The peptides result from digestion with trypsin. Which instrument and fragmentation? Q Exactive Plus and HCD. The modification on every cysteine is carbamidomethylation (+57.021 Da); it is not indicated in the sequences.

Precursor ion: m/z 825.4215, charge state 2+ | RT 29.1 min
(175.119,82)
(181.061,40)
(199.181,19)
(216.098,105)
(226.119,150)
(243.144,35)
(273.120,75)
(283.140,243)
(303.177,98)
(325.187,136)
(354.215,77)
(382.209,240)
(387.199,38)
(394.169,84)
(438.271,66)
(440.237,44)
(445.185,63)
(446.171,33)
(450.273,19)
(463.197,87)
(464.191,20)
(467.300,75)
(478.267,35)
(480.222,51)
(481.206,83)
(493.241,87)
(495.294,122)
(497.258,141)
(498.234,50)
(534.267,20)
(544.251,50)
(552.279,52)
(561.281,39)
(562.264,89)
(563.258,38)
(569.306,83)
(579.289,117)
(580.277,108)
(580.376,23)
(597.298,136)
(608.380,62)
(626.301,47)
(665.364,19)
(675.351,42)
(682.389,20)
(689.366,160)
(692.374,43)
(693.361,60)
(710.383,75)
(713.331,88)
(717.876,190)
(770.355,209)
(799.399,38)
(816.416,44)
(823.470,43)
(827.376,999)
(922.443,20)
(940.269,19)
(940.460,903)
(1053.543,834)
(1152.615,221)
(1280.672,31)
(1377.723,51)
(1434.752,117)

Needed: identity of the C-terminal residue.
Arginine [R].

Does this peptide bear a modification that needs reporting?
No, nothing to report.

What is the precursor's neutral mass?
Taking the proton mass 1.00728 off the m/z and then multiplying by 2 gives 1648.828 Da.

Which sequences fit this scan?
1) SQGPQVILGGSEGHGAR	secure, 99%

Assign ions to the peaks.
{"y9": 827.376, "y10": 940.460, "y11": 1053.543, "internal QGP": 283.140, "internal GPQV": 382.209, "y12": 1152.615, "y8": 770.355, "y15^2": 717.876, "y14^2": 689.366, "internal PQ": 226.119, "y5": 497.258, "b6": 597.298, "internal PQV": 325.187, "y15": 1434.752, "b6-H2O": 579.289, "b6-NH3": 580.277, "b2": 216.098, "y3": 303.177, "y7": 713.331, "b5-NH3": 481.206, "a6": 569.306, "y1": 175.119, "b7": 710.383, "b3": 273.120, "internal PQVI": 438.271, "internal PQVILG": 608.380, "b7-NH3": 693.361, "y14": 1377.723, "b5-H2O": 480.222, "b5": 498.234, "y6": 626.301, "y4": 440.237, "prec-H2O^2": 816.416, "b8": 823.470, "b7-H2O": 692.374, "y13": 1280.672, "a7": 682.389, "y10-H2O": 922.443}

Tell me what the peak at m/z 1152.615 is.
m/z 1152.615 is labelled y12, which refers to the last 12 residues (VILGGSEGHGAR), charge 1+.